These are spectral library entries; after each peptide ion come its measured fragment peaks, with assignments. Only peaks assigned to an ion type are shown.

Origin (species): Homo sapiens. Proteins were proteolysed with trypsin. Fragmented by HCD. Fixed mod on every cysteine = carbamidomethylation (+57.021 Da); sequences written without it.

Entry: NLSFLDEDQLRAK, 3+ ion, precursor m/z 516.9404
-----
m_z = 102.055 h = 0.30 assignment = immonium E
m_z = 120.081 h = 0.47 assignment = immonium F
m_z = 129.102 h = 0.70 assignment = y1-H2O+
m_z = 130.087 h = 0.43 assignment = y1-NH3+
m_z = 147.113 h = 0.78 assignment = y1+
m_z = 200.139 h = 1.00 assignment = a2+
m_z = 201.123 h = 0.29 assignment = y2-NH3+
m_z = 228.134 h = 0.35 assignment = b2+
m_z = 348.190 h = 0.08 assignment = internal LSF
m_z = 487.749 h = 0.31 assignment = y8++
m_z = 544.291 h = 0.32 assignment = y9++
m_z = 615.389 h = 0.15 assignment = y5+
m_z = 617.830 h = 0.25 assignment = y10++
m_z = 661.341 h = 0.78 assignment = y11++
m_z = 717.870 h = 0.26 assignment = y12++
m_z = 730.416 h = 0.15 assignment = y6+
m_z = 859.454 h = 0.08 assignment = y7+
m_z = 974.486 h = 0.30 assignment = y8+
m_z = 1087.562 h = 0.18 assignment = y9+
-----
Probability correct: 99%